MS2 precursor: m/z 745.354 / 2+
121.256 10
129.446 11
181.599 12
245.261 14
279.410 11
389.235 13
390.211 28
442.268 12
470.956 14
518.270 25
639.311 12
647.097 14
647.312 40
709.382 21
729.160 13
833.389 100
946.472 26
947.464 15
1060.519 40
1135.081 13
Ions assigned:
  390.211 y3 +SQR
  518.270 y4 +Q
  647.312 y5 +E
  833.389 y6 +W
  946.472 y7 +L
  1060.519 y8 +N
  639.311 b6-H2O
Peptide matches:
* ETAQNLWEQSQR 99%
Modifications: none
Chemical formula: C62H96N20O23
From protein: Radical SAM protein (CPZ25_007515, A0A4P9C6Y1)
Location: 437-448
Neutral mass: 1488.693 Da

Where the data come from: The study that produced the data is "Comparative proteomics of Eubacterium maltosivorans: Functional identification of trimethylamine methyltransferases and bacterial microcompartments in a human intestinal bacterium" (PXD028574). The sample was prepared from Eubacterium maltosivorans. Recorded for this sample: material: cells; medium: basal medium with 2.5 g/L peptone and 2.5 g/L yeast extract; time: late exponential phase. Peptides were generated by digestion with trypsin. Tandem mass spectra were obtained on Orbitrap Exploris 480 by means of HCD fragmentation.